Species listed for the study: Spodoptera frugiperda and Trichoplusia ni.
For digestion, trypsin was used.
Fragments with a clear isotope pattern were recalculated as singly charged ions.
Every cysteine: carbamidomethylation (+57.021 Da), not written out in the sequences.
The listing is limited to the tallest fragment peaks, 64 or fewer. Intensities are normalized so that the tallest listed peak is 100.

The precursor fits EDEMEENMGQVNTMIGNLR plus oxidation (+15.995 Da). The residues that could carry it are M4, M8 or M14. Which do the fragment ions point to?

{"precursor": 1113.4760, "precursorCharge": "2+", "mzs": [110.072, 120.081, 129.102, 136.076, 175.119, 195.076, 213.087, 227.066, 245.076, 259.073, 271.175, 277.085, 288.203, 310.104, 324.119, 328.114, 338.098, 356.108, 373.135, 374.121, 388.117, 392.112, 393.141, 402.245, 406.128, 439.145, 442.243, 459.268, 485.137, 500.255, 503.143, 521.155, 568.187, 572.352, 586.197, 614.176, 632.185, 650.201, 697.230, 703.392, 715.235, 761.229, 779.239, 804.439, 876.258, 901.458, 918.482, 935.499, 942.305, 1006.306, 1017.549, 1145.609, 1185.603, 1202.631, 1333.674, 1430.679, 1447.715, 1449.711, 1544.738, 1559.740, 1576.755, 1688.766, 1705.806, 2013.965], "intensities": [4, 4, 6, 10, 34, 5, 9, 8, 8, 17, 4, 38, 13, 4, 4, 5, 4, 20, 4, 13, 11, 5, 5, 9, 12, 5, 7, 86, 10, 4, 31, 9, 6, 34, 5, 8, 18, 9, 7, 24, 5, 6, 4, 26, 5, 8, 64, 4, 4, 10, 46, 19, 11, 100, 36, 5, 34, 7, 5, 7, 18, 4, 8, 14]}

The ion evidence from y12 at 1333.674, y13 at 1447.715 and y14 at 1576.755 matches a modified M4 and not a modification on M8. There is a fit between y8 at 918.482, y9 at 1017.549 and y11 at 1202.631 and M4, and none between y8 at 918.482, y9 at 1017.549 and y11 at 1202.631 and M14. The modification is located at M4, i.e. EDEM(ox)EENMGQVNTMIGNLR.

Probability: 99%
Annotation: 175.119 is y1; 288.203 is y2; 402.245 is y3; 459.268 is y4; 572.352 is y5; 703.392 is y6; 804.439 is y7; 918.482 is y8; 1017.549 is y9; 1145.609 is y10; 1202.631 is y11; 1333.674 is y12; 1447.715 is y13; 1576.755 is y14; 1705.806 is y15; 245.076 is b2; 374.121 is b3; 521.155 is b4; 650.201 is b5; 779.239 is b6; 271.175 is y2-NH3; 442.243 is y4-NH3; 901.458 is y8-NH3; 1185.603 is y11-NH3; 1430.679 is y13-NH3; 1559.740 is y14-NH3; 1688.766 is y15-NH3; 227.066 is b2-H2O; 356.108 is b3-H2O; 503.143 is b4-H2O; 586.197 is b5-CH4SO; 632.185 is b5-H2O; 761.229 is b6-H2O; 876.258 is b7-NH3; 1006.306 is b8-H2O; 259.073 is EM(ox)-H2O internal; 277.085 is EM(ox) internal; 373.135 is EEN internal; 388.117 is EM(ox)E-H2O internal; 392.112 is DEM(ox) internal; 406.128 is EM(ox)E internal